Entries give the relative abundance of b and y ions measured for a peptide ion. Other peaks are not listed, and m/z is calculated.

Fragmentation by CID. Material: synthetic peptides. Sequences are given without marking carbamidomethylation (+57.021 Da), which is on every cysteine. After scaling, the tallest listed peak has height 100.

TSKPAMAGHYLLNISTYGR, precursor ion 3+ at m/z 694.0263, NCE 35
1. 198.106	1 y(3)^2+
2. 232.140	2 y(2)
3. 243.140	1 b(5)^2+
4. 248.629	1 y(4)^2+
5. 317.182	6 b(3)
6. 344.178	1 b(7)^2+
7. 348.687	1 y(6)^2+
8. 395.204	8 y(3)
9. 405.709	4 y(7)^2+
10. 414.235	2 b(4)
11. 441.219	23 b(9)^2+
12. 462.251	1 y(8)^2+
13. 485.272	13 b(5)
14. 496.251	18 y(4)
15. 522.750	38 b(10)^2+
16. 579.292	69 b(11)^2+
17. 583.283	100 y(5)
18. 600.325	8 y(10)^2+
19. 616.312	6 b(6)
20. 635.834	70 b(12)^2+
21. 687.349	2 b(7)
22. 696.367	2 y(6)
23. 697.365	2 y(12)^2+
24. 732.883	5 y(13)^2+
25. 744.371	9 b(8)
26. 792.914	24 b(15)^2+
27. 810.410	92 y(7)
28. 843.438	9 b(16)^2+
29. 881.430	15 b(9)
30. 923.495	75 y(8)
31. 924.969	35 b(17)^2+
32. 953.480	4 b(18)^2+
33. 990.012	2 y(18)^2+
34. 1036.579	45 y(9)
35. 1044.493	2 b(10)
36. 1157.577	2 b(11)
37. 1199.642	21 y(10)
38. 1270.661	2 b(12)
39. 1336.701	2 y(11)
40. 1384.704	1 b(13)
41. 1393.722	2 y(12)
42. 1464.759	1 y(13)
43. 1497.788	1 b(14)
44. 1666.837	1 y(15)

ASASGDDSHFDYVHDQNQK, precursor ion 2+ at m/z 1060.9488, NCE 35
1. 317.146	1 b(4)
2. 374.167	1 b(5)
3. 389.214	7 y(3)
4. 488.194	2 b(10)^2+
5. 489.194	5 b(6)
6. 517.273	36 y(4)
7. 545.707	1 b(11)^2+
8. 604.221	13 b(7)
9. 627.239	1 b(12)^2+
10. 632.300	43 y(5)
11. 647.297	1 y(10)^2+
12. 691.253	4 b(8)
13. 715.826	5 y(11)^2+
14. 745.303	2 b(14)^2+
15. 759.342	29 y(12)^2+
16. 769.359	100 y(6)
17. 802.816	3 b(15)^2+
18. 816.856	49 y(13)^2+
19. 828.312	28 b(9)
20. 866.845	5 b(16)^2+
21. 868.427	43 y(7)
22. 874.369	7 y(14)^2+
23. 902.880	21 y(15)^2+
24. 923.867	12 b(17)^2+
25. 975.380	42 b(10)
26. 981.914	32 y(17)^2+
27. 987.896	62 b(18)^2+
28. 1025.430	7 y(18)^2+
29. 1031.490	94 y(8)
30. 1090.407	84 b(11)
31. 1146.517	46 y(9)
32. 1253.471	37 b(12)
33. 1293.586	51 y(10)
34. 1352.539	84 b(13)
35. 1430.645	18 y(11)
36. 1489.598	37 b(14)
37. 1517.677	45 y(12)
38. 1604.625	55 b(15)
39. 1632.704	9 y(13)
40. 1732.683	12 b(16)
41. 1747.731	1 y(14)
42. 1804.752	2 y(15)
43. 1846.726	6 b(17)
44. 1891.784	1 y(16)
45. 1962.821	1 y(17)
46. 1974.785	1 b(18)

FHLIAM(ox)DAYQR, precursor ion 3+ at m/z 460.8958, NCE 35
1. 143.071	1 b(2)^2+
2. 152.092	1 y(2)^2+
3. 175.119	16 y(1)
4. 199.613	3 b(3)^2+
5. 233.624	6 y(3)^2+
6. 256.155	1 b(4)^2+
7. 269.143	6 y(4)^2+
8. 285.135	4 b(2)
9. 303.178	33 y(2)
10. 326.656	7 y(5)^2+
11. 365.191	52 b(6)^2+
12. 398.219	5 b(3)
13. 400.174	17 y(6)^2+
14. 422.705	63 b(7)^2+
15. 435.692	13 y(7)^2+
16. 466.241	100 y(3)
17. 492.234	3 y(8)^2+
18. 511.303	11 b(4)
19. 537.278	17 y(4)
20. 539.755	18 b(9)^2+
21. 548.776	3 y(9)^2+
22. 582.340	20 b(5)
23. 603.784	8 b(10)^2+
24. 617.306	2 y(10)^2+
25. 652.305	39 y(5)
26. 729.375	6 b(6)
27. 799.340	1 y(6)
28. 844.402	17 b(7)
29. 870.377	1 y(7)
30. 915.439	6 b(8)
31. 1078.503	1 b(9)

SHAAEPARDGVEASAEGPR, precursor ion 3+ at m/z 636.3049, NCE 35
1. 225.098	11 b(2)
2. 272.172	1 y(2)
3. 296.135	5 b(3)
4. 297.138	1 b(6)^2+
5. 329.193	4 y(3)
6. 344.175	1 y(7)^2+
7. 367.172	2 b(4)
8. 410.707	1 b(8)^2+
9. 458.230	1 y(9)^2+
10. 458.236	1 y(4)
11. 468.220	2 b(9)^2+
12. 496.215	7 b(5)
13. 529.273	1 y(5)
14. 546.265	4 b(11)^2+
15. 593.268	1 b(6)
16. 610.786	3 b(12)^2+
17. 616.305	3 y(6)
18. 622.305	1 y(12)^2+
19. 646.305	1 b(13)^2+
20. 657.823	1 y(13)^2+
21. 664.305	1 b(7)
22. 687.342	3 y(7)
23. 689.821	2 b(14)^2+
24. 706.350	17 y(14)^2+
25. 725.339	1 b(15)^2+
26. 770.871	6 y(15)^2+
27. 789.861	5 b(16)^2+
28. 806.390	40 y(16)^2+
29. 816.385	3 y(8)
30. 818.372	1 b(17)^2+
31. 820.406	1 b(8)
32. 841.908	100 y(17)^2+
33. 910.438	1 y(18)^2+
34. 915.453	1 y(9)
35. 935.433	1 b(9)
36. 972.474	1 y(10)
37. 992.454	1 b(10)
38. 1087.501	1 y(11)
39. 1091.523	1 b(11)
40. 1220.565	1 b(12)
41. 1243.603	1 y(12)
42. 1291.603	1 b(13)
43. 1411.692	1 y(14)

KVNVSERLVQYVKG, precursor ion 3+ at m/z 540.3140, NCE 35
1. 204.134	10 y(2)
2. 221.145	1 b(4)^2+
3. 228.171	4 b(2)
4. 303.203	2 y(3)
5. 329.182	1 b(6)^2+
6. 342.214	2 b(3)
7. 347.200	1 y(6)^2+
8. 407.233	4 b(7)^2+
9. 441.282	15 b(4)
10. 466.266	13 y(4)
11. 481.793	9 y(8)^2+
12. 528.314	23 b(5)
13. 546.314	1 y(9)^2+
14. 577.338	18 b(10)^2+
15. 589.830	15 y(10)^2+
16. 594.325	8 y(5)
17. 639.364	11 y(11)^2+
18. 657.357	4 b(6)
19. 658.870	57 b(11)^2+
20. 693.393	4 y(6)
21. 696.386	77 y(12)^2+
22. 708.404	56 b(12)^2+
23. 745.920	100 y(13)^2+
24. 772.451	8 b(13)^2+
25. 806.477	13 y(7)
26. 813.458	2 b(7)
27. 926.542	3 b(8)
28. 962.578	1 y(8)
29. 1025.610	3 b(9)
30. 1153.669	1 b(10)
31. 1178.653	1 y(10)
32. 1316.732	1 b(11)

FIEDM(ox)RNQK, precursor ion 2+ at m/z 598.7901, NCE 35
1. 261.160	42 b(2)
2. 273.161	1 y(4)^2+
3. 275.171	3 y(2)
4. 346.679	19 y(5)^2+
5. 389.214	6 y(3)
6. 390.202	13 b(3)
7. 404.193	21 y(6)^2+
8. 404.687	21 b(6)^2+
9. 468.714	84 y(7)^2+
10. 505.229	50 b(4)
11. 525.256	35 y(8)^2+
12. 525.737	35 b(8)^2+
13. 545.315	23 y(4)
14. 652.265	1 b(5)
15. 692.351	100 y(5)
16. 807.378	35 y(6)
17. 808.366	22 b(6)
18. 922.409	14 b(7)
19. 936.420	72 y(7)
20. 1049.504	1 y(8)
21. 1050.467	27 b(8)

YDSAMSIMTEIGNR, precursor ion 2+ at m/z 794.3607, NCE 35
1. 279.098	3 b(2)
2. 289.162	7 y(2)
3. 346.183	31 y(3)
4. 366.130	4 b(3)
5. 437.167	5 b(4)
6. 459.267	39 y(4)
7. 467.245	1 y(8)^2+
8. 568.207	16 b(5)
9. 576.281	3 y(10)^2+
10. 588.310	24 y(5)
11. 655.239	13 b(6)
12. 655.316	13 y(12)^2+
13. 689.358	60 y(6)
14. 712.829	3 y(13)^2+
15. 768.323	28 b(7)
16. 820.398	100 y(7)
17. 899.364	15 b(8)
18. 933.482	30 y(8)
19. 1000.411	7 b(9)
20. 1020.514	70 y(9)
21. 1129.454	14 b(10)
22. 1151.555	23 y(10)
23. 1222.592	6 y(11)
24. 1242.538	17 b(11)
25. 1299.560	7 b(12)
26. 1309.624	5 y(12)
27. 1413.603	5 b(13)
28. 1424.651	1 y(13)

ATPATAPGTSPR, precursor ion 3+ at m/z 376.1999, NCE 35
1. 173.092	93 b(2)
2. 175.119	5 y(1)
3. 180.106	1 y(3)^2+
4. 259.140	1 y(5)^2+
5. 270.145	2 b(3)
6. 272.172	6 y(2)
7. 307.666	32 y(6)^2+
8. 341.182	11 b(4)
9. 343.185	3 y(7)^2+
10. 359.204	27 y(3)
11. 393.709	10 y(8)^2+
12. 429.227	3 y(9)^2+
13. 460.251	56 y(4)
14. 477.754	100 y(10)^2+
15. 513.267	6 b(6)
16. 517.273	4 y(5)
17. 614.326	2 y(6)
18. 667.341	1 b(8)
19. 685.363	1 y(7)
20. 768.389	1 b(9)

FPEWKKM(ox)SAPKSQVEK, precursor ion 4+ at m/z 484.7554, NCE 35
1. 147.113	1 y(1)
2. 240.141	1 y(6)^3+
3. 245.128	3 b(2)
4. 252.145	1 y(4)^2+
5. 272.492	1 y(7)^3+
6. 272.818	1 b(6)^3+
7. 276.155	1 y(2)
8. 295.661	2 y(5)^2+
9. 296.171	2 y(8)^3+
10. 325.182	1 y(9)^3+
11. 344.676	1 b(5)^2+
12. 350.841	1 b(8)^3+
13. 374.171	2 b(3)
14. 374.194	2 y(10)^3+
15. 374.520	2 b(9)^3+
16. 375.224	2 y(3)
17. 406.871	1 b(10)^3+
18. 408.724	4 b(6)^2+
19. 416.892	3 y(11)^3+
20. 443.753	7 y(8)^2+
21. 449.569	4 b(11)^3+
22. 459.590	2 y(12)^3+
23. 478.580	1 b(12)^3+
24. 487.269	1 y(9)^2+
25. 503.282	1 y(4)
26. 521.266	1 b(13)^3+
27. 521.617	19 y(13)^3+
28. 525.758	1 b(8)^2+
29. 554.289	4 b(14)^3+
30. 560.787	4 y(10)^2+
31. 561.276	4 b(9)^2+
32. 564.631	11 y(14)^3+
33. 590.314	4 y(5)
34. 597.303	100 b(15)^3+
35. 609.802	1 b(10)^2+
36. 624.834	2 y(11)^2+
37. 673.850	5 b(11)^2+
38. 688.345	1 b(5)
39. 688.882	1 y(12)^2+
40. 717.366	1 b(12)^2+
41. 718.409	1 y(6)
42. 781.922	4 y(13)^2+
43. 815.462	2 y(7)
44. 816.440	1 b(6)
45. 830.929	1 b(14)^2+
46. 846.443	1 y(14)^2+
47. 886.499	1 y(8)
48. 895.451	1 b(15)^2+
49. 963.476	1 b(7)
50. 973.531	1 y(9)
51. 1121.545	1 b(9)

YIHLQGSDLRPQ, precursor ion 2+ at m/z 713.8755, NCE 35
1. 244.129	14 y(2)
2. 277.155	1 b(2)
3. 358.190	1 y(6)^2+
4. 400.208	7 b(7)^2+
5. 400.230	7 y(3)
6. 414.214	33 b(3)
7. 507.272	1 y(9)^2+
8. 513.314	68 y(4)
9. 514.264	12 b(9)^2+
10. 527.298	31 b(4)
11. 575.802	100 y(10)^2+
12. 592.315	10 b(10)^2+
13. 628.341	7 y(5)
14. 632.344	8 y(11)^2+
15. 640.841	11 b(11)^2+
16. 655.356	26 b(5)
17. 715.373	1 y(6)
18. 772.395	42 y(7)
19. 799.410	3 b(7)
20. 900.453	33 y(8)
21. 914.437	35 b(8)
22. 1013.537	28 y(9)
23. 1027.521	7 b(9)
24. 1150.596	6 y(10)
25. 1183.622	20 b(10)
26. 1263.680	1 y(11)
27. 1280.675	5 b(11)

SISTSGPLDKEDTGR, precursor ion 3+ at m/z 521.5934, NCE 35
1. 167.098	1 y(3)^2+
2. 175.119	1 y(1)
3. 201.123	12 b(2)
4. 232.140	1 y(2)
5. 288.155	2 b(3)
6. 289.132	1 y(5)^2+
7. 333.188	1 y(3)
8. 353.180	1 y(6)^2+
9. 389.203	1 b(4)
10. 410.693	1 y(7)^2+
11. 448.215	1 y(4)
12. 467.235	1 y(8)^2+
13. 476.235	1 b(5)
14. 493.761	1 b(10)^2+
15. 515.762	5 y(9)^2+
16. 533.257	1 b(6)
17. 544.273	9 y(10)^2+
18. 558.283	1 b(11)^2+
19. 577.258	1 y(5)
20. 587.789	8 y(11)^2+
21. 615.796	1 b(12)^2+
22. 630.309	1 b(7)
23. 638.312	6 y(12)^2+
24. 666.320	1 b(13)^2+
25. 681.828	100 y(13)^2+
26. 705.353	1 y(6)
27. 738.370	1 y(14)^2+
28. 743.393	1 b(8)
29. 820.380	1 y(7)
30. 858.420	1 b(9)
31. 933.464	1 y(8)
32. 986.515	1 b(10)
33. 1030.516	1 y(9)

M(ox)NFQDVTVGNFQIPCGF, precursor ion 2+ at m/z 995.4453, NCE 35
1. 383.138	4 y(3)
2. 409.154	2 b(3)
3. 480.191	100 y(4)
4. 537.213	5 b(4)
5. 593.275	13 y(5)
6. 652.240	6 b(5)
7. 721.334	7 y(6)
8. 751.308	33 b(6)
9. 852.356	12 b(7)
10. 868.402	14 y(7)
11. 951.424	66 b(8)
12. 982.445	4 y(8)
13. 1008.445	1 b(9)
14. 1039.467	90 y(9)
15. 1122.488	10 b(10)
16. 1138.535	19 y(10)
17. 1239.583	64 y(11)
18. 1269.557	6 b(11)
19. 1338.651	6 y(12)
20. 1397.615	8 b(12)
21. 1453.678	2 y(13)
22. 1510.699	87 b(13)
23. 1581.737	1 y(14)
24. 1607.752	1 b(14)
25. 1728.805	1 y(15)
26. 1767.783	1 b(15)

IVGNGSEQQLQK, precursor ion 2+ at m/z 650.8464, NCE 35
1. 213.160	14 b(2)
2. 270.181	3 b(3)
3. 275.171	13 y(2)
4. 384.224	6 b(4)
5. 387.211	1 y(6)^2+
6. 388.255	14 y(3)
7. 441.246	3 b(5)
8. 459.238	2 y(8)^2+
9. 516.259	15 y(9)^2+
10. 516.314	15 y(4)
11. 544.770	65 y(10)^2+
12. 594.304	37 y(11)^2+
13. 644.373	20 y(5)
14. 657.320	6 b(7)
15. 773.415	21 y(6)
16. 785.379	4 b(8)
17. 860.447	17 y(7)
18. 913.437	6 b(9)
19. 917.469	36 y(8)
20. 1026.521	13 b(10)
21. 1031.512	10 y(9)
22. 1088.533	100 y(10)
23. 1154.580	32 b(11)
24. 1187.601	2 y(11)

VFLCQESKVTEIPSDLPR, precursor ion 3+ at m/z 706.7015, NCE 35
1. 247.144	1 b(2)
2. 250.645	1 y(4)^2+
3. 272.172	2 y(2)
4. 294.161	1 y(5)^2+
5. 342.687	12 y(6)^2+
6. 360.228	1 b(3)
7. 385.256	2 y(3)
8. 399.229	3 y(7)^2+
9. 463.751	1 y(8)^2+
10. 496.747	3 b(8)^2+
11. 500.283	2 y(4)
12. 514.275	1 y(9)^2+
13. 520.259	1 b(4)
14. 546.281	6 b(9)^2+
15. 563.809	1 y(10)^2+
16. 587.315	10 y(5)
17. 596.805	5 b(10)^2+
18. 648.317	3 b(5)
19. 661.326	31 b(11)^2+
20. 671.372	3 y(12)^2+
21. 684.367	100 y(6)
22. 717.869	17 b(12)^2+
23. 766.395	2 b(13)^2+
24. 777.360	3 b(6)
25. 797.452	9 y(7)
26. 799.923	1 y(14)^2+
27. 809.911	1 b(14)^2+
28. 864.392	3 b(7)
29. 867.424	2 b(15)^2+
30. 879.938	2 y(15)^2+
31. 923.966	7 b(16)^2+
32. 926.494	6 y(8)
33. 936.480	3 y(16)^2+
34. 972.493	1 b(17)^2+
35. 992.487	3 b(8)
36. 1027.542	4 y(9)
37. 1091.555	4 b(9)
38. 1126.610	1 y(10)
39. 1192.603	1 b(10)
40. 1321.646	4 b(11)
41. 1434.730	5 b(12)